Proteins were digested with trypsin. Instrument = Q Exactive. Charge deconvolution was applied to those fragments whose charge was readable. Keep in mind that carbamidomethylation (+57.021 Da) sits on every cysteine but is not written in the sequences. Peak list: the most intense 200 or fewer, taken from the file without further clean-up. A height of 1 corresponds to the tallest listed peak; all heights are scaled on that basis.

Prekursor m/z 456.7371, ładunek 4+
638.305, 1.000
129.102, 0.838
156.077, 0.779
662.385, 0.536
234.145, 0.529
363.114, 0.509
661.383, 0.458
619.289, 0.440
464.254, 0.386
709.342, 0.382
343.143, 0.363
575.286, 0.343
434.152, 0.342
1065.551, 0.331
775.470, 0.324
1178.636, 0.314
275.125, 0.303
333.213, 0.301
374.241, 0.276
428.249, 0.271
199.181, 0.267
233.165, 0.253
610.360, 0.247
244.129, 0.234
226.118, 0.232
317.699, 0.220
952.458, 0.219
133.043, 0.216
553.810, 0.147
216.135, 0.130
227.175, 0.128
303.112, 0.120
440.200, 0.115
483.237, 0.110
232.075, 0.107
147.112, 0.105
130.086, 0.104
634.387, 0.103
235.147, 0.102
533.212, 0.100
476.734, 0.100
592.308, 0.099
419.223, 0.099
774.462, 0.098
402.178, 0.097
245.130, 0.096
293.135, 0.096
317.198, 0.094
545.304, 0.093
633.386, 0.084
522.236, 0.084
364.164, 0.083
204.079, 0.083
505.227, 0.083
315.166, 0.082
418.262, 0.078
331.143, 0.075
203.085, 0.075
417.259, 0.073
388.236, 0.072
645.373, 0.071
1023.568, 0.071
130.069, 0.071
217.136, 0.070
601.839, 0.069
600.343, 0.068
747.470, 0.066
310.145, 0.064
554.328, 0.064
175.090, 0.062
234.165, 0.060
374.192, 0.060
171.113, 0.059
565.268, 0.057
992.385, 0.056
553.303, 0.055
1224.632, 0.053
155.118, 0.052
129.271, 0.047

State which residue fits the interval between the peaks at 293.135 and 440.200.
Gap 147.065: phenylalanine (F), residue mass 147.068.

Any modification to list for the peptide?
Nope.

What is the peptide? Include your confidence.
#1 MACAVLLLDKAPTFHH 99%

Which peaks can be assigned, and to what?
133.043 → imm C(cam)
156.077 → y1
175.090 → a2
203.085 → b2
275.125 → y2-H2O
293.135 → y2
303.112 → ACA internal
315.166 → DKA internal
331.143 → CAV internal
363.114 → b3
402.178 → ACAV internal
419.223 → y7++
428.249 → LDKA internal
434.152 → b4
440.200 → y3
476.734 → y8++
483.237 → PTFH internal
505.227 → a5
533.212 → b5
638.305 → y5
709.342 → y6
952.458 → y8
1065.551 → y9
1178.636 → y10

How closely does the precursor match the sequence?
The error is -1.6 ppm relative to the theoretical m/z of 456.7378.

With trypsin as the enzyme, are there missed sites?
It contains 1, located after K10.

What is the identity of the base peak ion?
The m/z 638.305 peak is y5, meaning the last 5 residues (PTFHH), charge 1+.